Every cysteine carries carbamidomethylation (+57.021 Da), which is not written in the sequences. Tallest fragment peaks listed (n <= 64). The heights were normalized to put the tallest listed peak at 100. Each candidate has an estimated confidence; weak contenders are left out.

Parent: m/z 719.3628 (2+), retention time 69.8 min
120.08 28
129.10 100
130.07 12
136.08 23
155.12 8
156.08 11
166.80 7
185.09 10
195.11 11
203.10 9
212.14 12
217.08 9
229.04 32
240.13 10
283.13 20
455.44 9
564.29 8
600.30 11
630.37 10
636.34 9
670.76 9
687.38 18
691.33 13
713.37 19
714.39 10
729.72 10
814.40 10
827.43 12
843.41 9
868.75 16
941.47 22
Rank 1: KQDLDINNITTY [good, 90%]
Modifications: none
Formula: C62H100N16O23
Monoisotopic mass: 1436.7147 Da
Precursor error: -2.6 ppm
Matched intensity: 20%
Bond coverage: 4 of 11
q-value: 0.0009
Order not shown by the fragments: K1-D5, I6-N7, I9-T10, T11-Y12
Assignments: 283.13 -> y2+; 600.30 -> b5+; 827.43 -> b7+; 941.47 -> b8+; 240.13 -> b2-NH3+; 136.08 -> imm(Y)

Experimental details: The sample is from Homo sapiens. Conditions of this sample: material: frontal cortex; clinical group: Alzheimer's disease. enzyme=Lys-N. Mass spectrometer Orbitrap Eclipse, fragmentation HCD.